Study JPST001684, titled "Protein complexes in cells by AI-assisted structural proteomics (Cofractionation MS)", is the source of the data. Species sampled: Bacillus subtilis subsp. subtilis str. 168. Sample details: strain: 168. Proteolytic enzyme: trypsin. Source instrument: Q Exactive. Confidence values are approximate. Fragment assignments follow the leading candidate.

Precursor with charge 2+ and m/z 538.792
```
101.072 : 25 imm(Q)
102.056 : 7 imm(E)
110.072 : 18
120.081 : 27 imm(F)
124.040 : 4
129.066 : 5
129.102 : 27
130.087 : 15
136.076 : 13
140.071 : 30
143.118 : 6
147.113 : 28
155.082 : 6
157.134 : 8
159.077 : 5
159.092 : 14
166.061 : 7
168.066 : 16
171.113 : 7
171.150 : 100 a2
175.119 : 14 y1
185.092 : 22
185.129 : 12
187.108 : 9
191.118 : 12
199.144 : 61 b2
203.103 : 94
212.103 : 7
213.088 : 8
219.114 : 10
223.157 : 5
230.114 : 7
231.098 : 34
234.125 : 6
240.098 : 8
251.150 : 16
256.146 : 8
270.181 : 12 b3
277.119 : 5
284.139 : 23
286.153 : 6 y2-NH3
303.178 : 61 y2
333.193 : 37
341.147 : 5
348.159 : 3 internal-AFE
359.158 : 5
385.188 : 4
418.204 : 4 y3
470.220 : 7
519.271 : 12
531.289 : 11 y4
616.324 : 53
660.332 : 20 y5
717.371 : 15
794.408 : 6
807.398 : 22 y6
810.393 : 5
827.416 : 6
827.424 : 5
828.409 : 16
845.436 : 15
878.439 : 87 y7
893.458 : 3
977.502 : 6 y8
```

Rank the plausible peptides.
VVAFEIDQR (confidence 99%)

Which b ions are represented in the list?
b2 and b3.

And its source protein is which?
Ribosomal RNA small subunit methyltransferase A (rsmA, P37468), residues 73 to 81.

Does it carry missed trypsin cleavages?
The peptide contains none.

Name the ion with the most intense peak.
The peak at m/z 171.150 is assigned to a2, which represents the first 2 residues (VV), charge 1+, minus CO.